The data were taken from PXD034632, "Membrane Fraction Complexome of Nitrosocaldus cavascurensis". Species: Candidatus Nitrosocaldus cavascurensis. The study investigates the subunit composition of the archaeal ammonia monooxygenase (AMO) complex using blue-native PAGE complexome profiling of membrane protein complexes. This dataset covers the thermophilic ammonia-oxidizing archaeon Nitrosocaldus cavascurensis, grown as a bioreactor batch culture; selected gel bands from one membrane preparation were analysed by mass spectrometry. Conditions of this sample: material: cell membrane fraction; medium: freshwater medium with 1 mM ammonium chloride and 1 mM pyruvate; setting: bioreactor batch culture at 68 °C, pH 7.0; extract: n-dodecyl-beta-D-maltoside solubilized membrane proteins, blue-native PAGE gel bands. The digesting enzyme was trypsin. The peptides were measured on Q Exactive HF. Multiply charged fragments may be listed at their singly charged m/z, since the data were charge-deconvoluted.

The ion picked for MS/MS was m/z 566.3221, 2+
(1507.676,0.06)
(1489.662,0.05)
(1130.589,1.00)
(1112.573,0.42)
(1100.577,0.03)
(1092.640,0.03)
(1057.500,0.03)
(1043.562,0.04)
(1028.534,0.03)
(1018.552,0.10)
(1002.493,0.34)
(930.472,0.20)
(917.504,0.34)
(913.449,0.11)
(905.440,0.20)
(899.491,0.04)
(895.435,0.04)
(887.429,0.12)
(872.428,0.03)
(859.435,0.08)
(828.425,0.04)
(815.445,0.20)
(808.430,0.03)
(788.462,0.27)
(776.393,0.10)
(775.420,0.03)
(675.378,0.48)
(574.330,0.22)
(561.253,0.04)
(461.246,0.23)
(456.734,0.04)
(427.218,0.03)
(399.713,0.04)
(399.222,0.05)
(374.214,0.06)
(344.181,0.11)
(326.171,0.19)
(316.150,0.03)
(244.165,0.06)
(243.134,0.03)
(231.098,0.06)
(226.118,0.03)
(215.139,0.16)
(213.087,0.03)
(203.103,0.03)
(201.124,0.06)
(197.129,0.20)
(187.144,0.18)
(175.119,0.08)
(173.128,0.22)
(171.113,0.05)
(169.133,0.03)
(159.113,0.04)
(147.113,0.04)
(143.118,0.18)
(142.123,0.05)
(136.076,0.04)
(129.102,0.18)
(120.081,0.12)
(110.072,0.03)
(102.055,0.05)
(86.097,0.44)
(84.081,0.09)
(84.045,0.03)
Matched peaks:
84.045: immonium E-H2O
86.097: immonium L/I
102.055: immonium E
175.119: y1
187.144: a2
197.129: b2-H2O
215.139: b2
326.171: b3-H2O
344.181: b3
374.214: y3
461.246: y4
574.330: y5
675.378: y6
788.462: y7
899.491: y8-H2O
917.504: y8
1018.552: y9
Best match: LTELTLSAQR, high, 99%
Mods: none
Chemical formula: C48H86N14O17
Calculated monoisotopic mass: 1130.6295 Da
Bonds covered: 8 of 9
Protein match: Phasin family protein (NCAV_1536, A0A2K5ASU2)
Location: 51-60
Organism: Candidatus Nitrosocaldus
Neutral mass: 1130.630 Da